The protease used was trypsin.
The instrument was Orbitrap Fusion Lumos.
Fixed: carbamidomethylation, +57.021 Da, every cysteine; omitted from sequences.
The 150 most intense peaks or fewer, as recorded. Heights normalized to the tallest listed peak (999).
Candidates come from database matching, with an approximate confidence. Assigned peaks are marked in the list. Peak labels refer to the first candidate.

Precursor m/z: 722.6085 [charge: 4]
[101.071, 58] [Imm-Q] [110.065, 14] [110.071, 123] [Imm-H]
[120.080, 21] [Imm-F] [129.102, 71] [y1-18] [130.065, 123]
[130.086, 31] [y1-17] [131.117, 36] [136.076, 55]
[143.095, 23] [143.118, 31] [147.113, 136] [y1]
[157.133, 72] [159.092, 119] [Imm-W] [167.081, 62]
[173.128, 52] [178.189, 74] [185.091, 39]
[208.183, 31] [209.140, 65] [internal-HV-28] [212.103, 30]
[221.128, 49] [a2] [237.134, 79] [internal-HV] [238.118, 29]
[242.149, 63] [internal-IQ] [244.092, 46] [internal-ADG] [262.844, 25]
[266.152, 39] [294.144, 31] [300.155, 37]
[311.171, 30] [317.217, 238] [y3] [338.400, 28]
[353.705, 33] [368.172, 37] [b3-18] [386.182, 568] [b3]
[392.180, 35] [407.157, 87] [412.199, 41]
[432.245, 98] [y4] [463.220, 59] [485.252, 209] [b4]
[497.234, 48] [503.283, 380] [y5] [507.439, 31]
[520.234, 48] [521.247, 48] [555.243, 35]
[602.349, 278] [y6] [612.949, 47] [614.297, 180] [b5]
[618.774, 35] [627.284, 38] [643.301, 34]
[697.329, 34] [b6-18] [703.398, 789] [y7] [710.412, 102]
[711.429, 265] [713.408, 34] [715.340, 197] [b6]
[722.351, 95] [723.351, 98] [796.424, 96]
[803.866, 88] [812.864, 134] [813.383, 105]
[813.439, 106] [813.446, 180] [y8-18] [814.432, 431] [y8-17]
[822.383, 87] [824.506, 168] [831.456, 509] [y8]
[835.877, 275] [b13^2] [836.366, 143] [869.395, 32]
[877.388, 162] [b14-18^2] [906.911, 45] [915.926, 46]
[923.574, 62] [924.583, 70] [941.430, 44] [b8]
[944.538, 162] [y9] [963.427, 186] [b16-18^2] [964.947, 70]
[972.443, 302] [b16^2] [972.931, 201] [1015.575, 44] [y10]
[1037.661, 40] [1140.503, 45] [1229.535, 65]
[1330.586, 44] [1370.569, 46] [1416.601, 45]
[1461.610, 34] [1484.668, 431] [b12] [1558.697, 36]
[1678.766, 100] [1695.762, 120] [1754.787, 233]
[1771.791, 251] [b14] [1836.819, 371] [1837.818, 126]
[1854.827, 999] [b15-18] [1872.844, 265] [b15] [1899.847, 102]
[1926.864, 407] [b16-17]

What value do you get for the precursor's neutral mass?
2886.405 Da, calculated as (m/z − 1.00728) × 4.

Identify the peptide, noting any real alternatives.
TFHVETPEEREEWTTAIQTVADGLK (0.99)